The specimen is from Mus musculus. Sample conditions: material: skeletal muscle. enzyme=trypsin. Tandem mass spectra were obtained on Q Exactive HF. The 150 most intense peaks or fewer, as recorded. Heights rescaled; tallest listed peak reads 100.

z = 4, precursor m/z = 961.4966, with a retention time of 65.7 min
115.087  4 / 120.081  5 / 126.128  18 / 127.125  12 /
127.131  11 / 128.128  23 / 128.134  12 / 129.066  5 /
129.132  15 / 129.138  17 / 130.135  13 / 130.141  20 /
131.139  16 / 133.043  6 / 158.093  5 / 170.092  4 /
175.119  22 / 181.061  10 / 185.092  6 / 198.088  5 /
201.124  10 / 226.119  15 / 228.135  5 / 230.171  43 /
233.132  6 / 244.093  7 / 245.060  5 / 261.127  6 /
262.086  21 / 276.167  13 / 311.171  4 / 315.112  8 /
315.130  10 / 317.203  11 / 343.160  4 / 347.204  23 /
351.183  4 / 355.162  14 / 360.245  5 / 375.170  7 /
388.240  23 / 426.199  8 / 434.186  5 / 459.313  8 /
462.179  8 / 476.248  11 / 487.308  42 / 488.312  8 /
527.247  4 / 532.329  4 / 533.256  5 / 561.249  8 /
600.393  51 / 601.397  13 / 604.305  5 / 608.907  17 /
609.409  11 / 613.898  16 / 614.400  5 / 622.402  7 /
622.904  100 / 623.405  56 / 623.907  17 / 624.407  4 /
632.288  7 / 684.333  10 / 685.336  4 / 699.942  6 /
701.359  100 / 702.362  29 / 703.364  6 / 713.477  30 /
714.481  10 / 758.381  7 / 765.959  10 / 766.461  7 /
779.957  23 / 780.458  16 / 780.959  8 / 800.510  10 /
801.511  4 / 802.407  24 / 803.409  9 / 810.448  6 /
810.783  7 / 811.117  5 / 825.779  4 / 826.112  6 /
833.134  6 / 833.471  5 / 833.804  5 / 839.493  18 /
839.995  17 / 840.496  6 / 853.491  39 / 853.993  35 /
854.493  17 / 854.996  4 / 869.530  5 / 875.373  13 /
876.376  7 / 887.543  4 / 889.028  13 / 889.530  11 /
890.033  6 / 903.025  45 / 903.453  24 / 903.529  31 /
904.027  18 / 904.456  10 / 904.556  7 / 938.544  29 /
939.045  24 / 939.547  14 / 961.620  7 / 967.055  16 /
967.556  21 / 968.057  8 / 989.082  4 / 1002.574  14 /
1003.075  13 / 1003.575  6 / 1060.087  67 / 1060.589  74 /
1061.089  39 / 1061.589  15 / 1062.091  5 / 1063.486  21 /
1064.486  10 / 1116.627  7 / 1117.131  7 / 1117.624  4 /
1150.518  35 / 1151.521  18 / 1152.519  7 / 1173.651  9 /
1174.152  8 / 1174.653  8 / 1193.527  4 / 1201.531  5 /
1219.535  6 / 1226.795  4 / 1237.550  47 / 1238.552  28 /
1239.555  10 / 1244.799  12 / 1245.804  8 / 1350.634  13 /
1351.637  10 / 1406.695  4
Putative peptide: (+229.16)-SAVLISSK(+229.16)PGC(+57.02)FVAGADINM(+15.99)LSSC(+57.02)TTPQEATR [very high]
Chemical formula: C157[13C]8H274N42[15N]2O54S3
Calculated monoisotopic mass: 3841.9418 Da
Explained intensity: 87%
Cleavages seen: 30 of 31
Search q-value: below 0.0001
Protein: Trifunctional enzyme subunit alpha, mitochondrial (Hadha, Q8BMS1)
Protein's organism: Mus musculus
Observed mass: 3841.957 Da
Matched peaks: imm(F) at 120.081, tag reporter at 126.128, tag reporter at 127.125, tag reporter at 127.131, tag reporter at 128.128, tag reporter at 128.134, AG internal at 129.066, tag reporter at 129.132, tag reporter at 129.138, tag reporter at 130.135, tag reporter at 130.141, tag reporter at 131.139, imm(C(cam)) at 133.043, y1-NH3 at 158.093, y1 at 175.119, IS internal at 201.124, PQ internal at 226.119, IN internal at 228.135, whole tag at 230.171, M(+15.99)L-CO internal at 233.132, GAD internal at 244.093, M(+15.99)L internal at 261.127, NM(+15.99) internal at 262.086, y2 at 276.167, PGC(+57.02) internal at 315.112, AGAD internal at 315.130, b1 at 317.203, DIN internal at 343.160, y3 at 347.204, y6(2+) at 351.183, PQE internal at 355.162, a2 at 360.245, INM(+15.99) internal at 375.170, b2 at 388.240, PQEA internal at 426.199, a3 at 459.313, PGC(+57.02)F internal at 462.179, y4 at 476.248, b3 at 487.308, b3 isotope at 488.312, PQEAT internal at 527.247, SSK(+229.16) internal at 532.329, PGC(+57.02)FV internal at 561.249, b4 at 600.393, b4 isotope at 601.397, y5 at 604.305, b8-H2O(2+) at 613.898, b8-H2O(2+) isotope at 614.400, b8(2+) at 622.904, b8(2+) isotope at 623.405, b8(2+) 2nd isotope at 623.907, b8(2+) 3rd isotope at 624.407, PGC(+57.02)FVA internal at 632.288, y6-NH3 at 684.333, y6-NH3 isotope at 685.336, b10(2+) at 699.942, y6 at 701.359, y6 isotope at 702.362, y6 2nd isotope at 703.364, b5 at 713.477, b5 isotope at 714.481, b11(2+) at 779.957, b11(2+) isotope at 780.458, b11(2+) 2nd isotope at 780.959, b6 at 800.510, b6 isotope at 801.511, y7 at 802.407, y7 isotope at 803.409, b12(2+) at 853.491, b12(2+) isotope at 853.993, b12(2+) 2nd isotope at 854.493, b12(2+) 3rd isotope at 854.996, b7-H2O at 869.530, b7 at 887.543, b13(2+) at 903.025, y8 at 903.453, b13(2+) isotope at 903.529, b13(2+) 2nd isotope at 904.027, y8 isotope at 904.456, b14(2+) at 938.544, b14(2+) isotope at 939.045, b14(2+) 2nd isotope at 939.547, b15(2+) at 967.055, b15(2+) isotope at 967.556, b15(2+) 2nd isotope at 968.057, b16(2+) at 1002.574, b16(2+) isotope at 1003.075, b16(2+) 2nd isotope at 1003.575, b17(2+) at 1060.087, b17(2+) isotope at 1060.589, b17(2+) 2nd isotope at 1061.089, b17(2+) 3rd isotope at 1061.589, y9 at 1063.486, y9 isotope at 1064.486, b18(2+) at 1116.627, b18(2+) isotope at 1117.131, b18(2+) 2nd isotope at 1117.624, y10 at 1150.518, y10 isotope at 1151.521, y10 2nd isotope at 1152.519, b19(2+) at 1173.651, b19(2+) isotope at 1174.152, b19(2+) 2nd isotope at 1174.653, y11-H2O at 1219.535, b8-H2O at 1226.795, y11 at 1237.550, y11 isotope at 1238.552, y11 2nd isotope at 1239.555, b8 at 1244.799, b8 isotope at 1245.804, y12 at 1350.634, y12 isotope at 1351.637